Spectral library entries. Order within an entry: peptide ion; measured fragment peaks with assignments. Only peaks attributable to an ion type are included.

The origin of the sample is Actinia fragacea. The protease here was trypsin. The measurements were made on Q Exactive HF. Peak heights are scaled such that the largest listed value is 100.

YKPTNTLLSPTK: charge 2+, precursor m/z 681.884
129.102 (100) [y1-H2O]
136.075 (16) [imm(Y)]
147.112 (10) [y1]
292.165 (12) [b2]
345.213 (8) [y3]
432.244 (10) [y4]
527.790 (6) [y10-NH3^2+]
536.304 (17) [y10^2+]
600.350 (10) [y11^2+]
974.543 (12) [y9]
1071.598 (82) [y10]
Match confidence: 99%

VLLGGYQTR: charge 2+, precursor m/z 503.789
101.071 (18) [imm(Q)]
136.075 (63) [imm(Y)]
158.092 (22) [y1-NH3]
175.119 (33) [y1]
185.165 (91) [a2]
213.159 (53) [b2]
624.308 (15) [y5]
681.330 (90) [y6]
794.414 (100) [y7]
907.495 (11) [y8]
Match confidence: 99%

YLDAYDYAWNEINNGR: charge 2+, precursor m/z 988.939
136.075 (100) [imm(Y)]
175.118 (9) [y1]
249.158 (54) [a2]
277.154 (14) [b2]
279.097 (11) [int(YD)]
300.154 (14) [int(LDA)]
350.134 (32) [int(DAY)]
392.180 (56) [b3]
460.225 (24) [y4]
463.216 (12) [b4]
573.305 (19) [y5]
702.346 (16) [y6]
816.391 (43) [y7]
1002.471 (76) [y8]
1073.507 (58) [y9]
1236.573 (70) [y10]
1351.598 (56) [y11]
1514.653 (37) [y12]
Match confidence: 99%

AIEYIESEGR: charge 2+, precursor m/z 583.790
102.055 (22) [imm(E)]
136.075 (83) [imm(Y)]
157.133 (100) [a2]
158.092 (10) [y1-NH3]
175.119 (34) [y1]
185.128 (56) [b2]
232.140 (11) [y2]
312.154 (19) [int(IES-H2O)]
314.170 (16) [b3]
330.165 (9) [int(IES)]
448.214 (25) [y4]
577.256 (49) [y5]
690.341 (54) [y6]
853.403 (59) [y7]
964.427 (11) [y8-H2O]
982.446 (77) [y8]
Match confidence: 99%

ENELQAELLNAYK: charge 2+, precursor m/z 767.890
101.071 (14) [imm(Q)]
102.055 (39) [a1]
136.075 (28) [imm(Y)]
147.112 (20) [y1]
216.097 (13) [a2]
226.082 (49) [b2-H2O]
244.092 (47) [b2]
310.175 (21) [y2]
341.217 (38) [int(LLN)]
355.124 (80) [b3-H2O]
373.134 (57) [b3]
381.212 (17) [y3]
468.207 (23) [b4-H2O]
495.255 (48) [y4]
608.339 (27) [y5]
721.422 (30) [y6]
850.465 (34) [y7]
921.501 (100) [y8]
1031.551 (14) [y9-H2O]
1032.535 (39) [y9-NH3]
1049.561 (54) [y9]
1162.646 (27) [y10]
Match confidence: 99%